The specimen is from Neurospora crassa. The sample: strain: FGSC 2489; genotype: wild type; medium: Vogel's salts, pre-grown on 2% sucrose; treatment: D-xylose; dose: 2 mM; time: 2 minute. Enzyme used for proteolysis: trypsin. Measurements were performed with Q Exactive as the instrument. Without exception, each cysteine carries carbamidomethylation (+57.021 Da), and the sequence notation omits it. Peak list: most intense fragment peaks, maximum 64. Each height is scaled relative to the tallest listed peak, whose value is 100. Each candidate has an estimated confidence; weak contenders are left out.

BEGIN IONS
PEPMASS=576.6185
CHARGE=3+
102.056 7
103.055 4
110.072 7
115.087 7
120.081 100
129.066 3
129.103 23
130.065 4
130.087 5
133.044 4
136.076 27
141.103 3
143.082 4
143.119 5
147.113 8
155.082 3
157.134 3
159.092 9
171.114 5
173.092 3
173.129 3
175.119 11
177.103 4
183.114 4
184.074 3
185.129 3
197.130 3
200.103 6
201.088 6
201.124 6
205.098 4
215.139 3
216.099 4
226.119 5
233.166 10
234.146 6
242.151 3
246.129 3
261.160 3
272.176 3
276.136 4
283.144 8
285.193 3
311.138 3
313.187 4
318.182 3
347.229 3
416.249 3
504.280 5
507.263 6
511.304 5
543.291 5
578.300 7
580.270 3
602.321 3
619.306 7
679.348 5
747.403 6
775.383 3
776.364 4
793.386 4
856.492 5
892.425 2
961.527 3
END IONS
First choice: AAFGLAEAGFNTACISK
Posterior probability: 99%
Elemental formula: C76H118N20O24S | Precursor mass error: -0.7 ppm | Observed mass: 1726.834 Da | Residues the ladder does not order: F3-F10
Assigned peaks:
ion	m/z
immonium E	102.056
a_2	115.087
immonium F	120.081
y_1-H2O	129.103
y_1-NH3	130.087
immonium C(cam)	133.044
b_2	143.082
y_1	147.113
y_2	234.146
internal-GLA	242.151
internal-AFG	276.136
internal-FGL	318.182
y_3	347.229
y_4	507.263
y_5	578.300
y_6	679.348
y_7-H2O	775.383
y_7-NH3	776.364
y_7	793.386